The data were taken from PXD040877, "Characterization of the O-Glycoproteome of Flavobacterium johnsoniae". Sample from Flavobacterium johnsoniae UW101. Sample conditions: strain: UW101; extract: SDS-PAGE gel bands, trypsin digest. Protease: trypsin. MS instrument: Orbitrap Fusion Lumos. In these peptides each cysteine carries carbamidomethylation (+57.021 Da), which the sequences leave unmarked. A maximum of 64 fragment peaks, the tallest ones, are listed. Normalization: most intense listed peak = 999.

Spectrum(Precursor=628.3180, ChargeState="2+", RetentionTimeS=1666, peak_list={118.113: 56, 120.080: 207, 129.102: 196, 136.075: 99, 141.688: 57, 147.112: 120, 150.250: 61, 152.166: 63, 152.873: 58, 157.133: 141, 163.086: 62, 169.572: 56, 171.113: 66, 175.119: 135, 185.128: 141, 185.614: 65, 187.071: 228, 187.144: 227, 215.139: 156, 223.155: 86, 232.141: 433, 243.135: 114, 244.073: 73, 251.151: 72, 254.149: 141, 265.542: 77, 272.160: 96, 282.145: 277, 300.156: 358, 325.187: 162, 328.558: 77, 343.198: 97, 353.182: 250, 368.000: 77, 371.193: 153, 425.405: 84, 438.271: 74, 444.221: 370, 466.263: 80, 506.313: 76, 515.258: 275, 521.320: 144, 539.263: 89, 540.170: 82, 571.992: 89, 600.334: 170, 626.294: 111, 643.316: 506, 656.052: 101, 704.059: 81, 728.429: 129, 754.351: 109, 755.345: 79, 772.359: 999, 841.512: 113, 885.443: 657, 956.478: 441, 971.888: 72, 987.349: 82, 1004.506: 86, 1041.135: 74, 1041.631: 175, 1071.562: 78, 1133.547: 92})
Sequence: EGLALEQAPDGR 99%
Formula: C52H86N16O20
Intensity explained: 60%
Bonds covered: 9 of 11
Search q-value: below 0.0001
From protein: Carbohydrate binding module family 6 protein (Fjoh_3324, A5FEN6)
Species: Flavobacterium johnsoniae
Marked peaks:
157.133 int LA-CO
171.113 int GL
175.119 y(1)
185.128 int LA
187.071 b(2)
215.139 int LE-CO
232.141 y(2)
243.135 int LE
272.160 a(3)
282.145 b(3)-H2O
300.156 b(3)
343.198 a(4)
353.182 b(4)-H2O
371.193 b(4)
444.221 y(4)
466.263 b(5)-H2O
515.258 y(5)
626.294 y(6)-NH3
643.316 y(6)
754.351 y(7)-H2O
772.359 y(7)
885.443 y(8)
956.478 y(9)